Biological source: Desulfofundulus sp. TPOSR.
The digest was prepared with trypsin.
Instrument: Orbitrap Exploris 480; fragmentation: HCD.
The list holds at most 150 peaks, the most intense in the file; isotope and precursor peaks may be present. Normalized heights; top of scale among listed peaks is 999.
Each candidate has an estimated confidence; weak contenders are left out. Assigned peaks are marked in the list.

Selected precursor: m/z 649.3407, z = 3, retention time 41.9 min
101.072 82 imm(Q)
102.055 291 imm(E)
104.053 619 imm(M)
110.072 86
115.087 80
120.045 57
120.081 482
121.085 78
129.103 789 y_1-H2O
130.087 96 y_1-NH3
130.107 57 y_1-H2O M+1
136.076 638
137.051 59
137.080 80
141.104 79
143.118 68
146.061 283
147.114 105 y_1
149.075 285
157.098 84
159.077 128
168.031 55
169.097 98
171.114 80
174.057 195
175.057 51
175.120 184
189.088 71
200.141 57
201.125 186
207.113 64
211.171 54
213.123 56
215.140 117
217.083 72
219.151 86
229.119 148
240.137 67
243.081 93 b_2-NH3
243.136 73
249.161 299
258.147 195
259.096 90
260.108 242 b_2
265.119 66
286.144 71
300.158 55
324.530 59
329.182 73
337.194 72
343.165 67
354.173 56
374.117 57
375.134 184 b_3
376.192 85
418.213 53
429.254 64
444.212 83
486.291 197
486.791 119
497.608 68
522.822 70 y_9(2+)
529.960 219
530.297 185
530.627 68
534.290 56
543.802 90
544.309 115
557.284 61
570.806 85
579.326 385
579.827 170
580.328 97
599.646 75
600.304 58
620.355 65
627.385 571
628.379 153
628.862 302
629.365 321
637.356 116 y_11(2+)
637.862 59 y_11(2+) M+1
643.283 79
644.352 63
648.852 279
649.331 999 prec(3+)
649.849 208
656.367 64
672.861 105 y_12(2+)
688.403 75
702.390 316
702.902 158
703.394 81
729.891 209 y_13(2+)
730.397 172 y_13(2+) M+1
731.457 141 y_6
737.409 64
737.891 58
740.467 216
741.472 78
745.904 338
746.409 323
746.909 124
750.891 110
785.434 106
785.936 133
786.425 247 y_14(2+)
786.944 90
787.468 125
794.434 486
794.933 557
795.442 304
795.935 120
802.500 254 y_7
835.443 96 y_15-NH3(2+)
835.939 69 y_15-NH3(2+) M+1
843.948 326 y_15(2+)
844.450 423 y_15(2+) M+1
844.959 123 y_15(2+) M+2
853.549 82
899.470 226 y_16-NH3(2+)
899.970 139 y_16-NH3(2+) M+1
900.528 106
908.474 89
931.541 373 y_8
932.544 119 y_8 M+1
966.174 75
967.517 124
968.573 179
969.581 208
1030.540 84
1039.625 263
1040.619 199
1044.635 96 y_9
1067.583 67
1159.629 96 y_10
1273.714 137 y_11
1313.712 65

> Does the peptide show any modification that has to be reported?
No modification to report.

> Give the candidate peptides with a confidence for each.
MQDLNANDIEAAIRMIK (prob. 90%)

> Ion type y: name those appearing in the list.
y1, y6, y7, y8, y9, y10, y11, y12, y13, y14 and y15.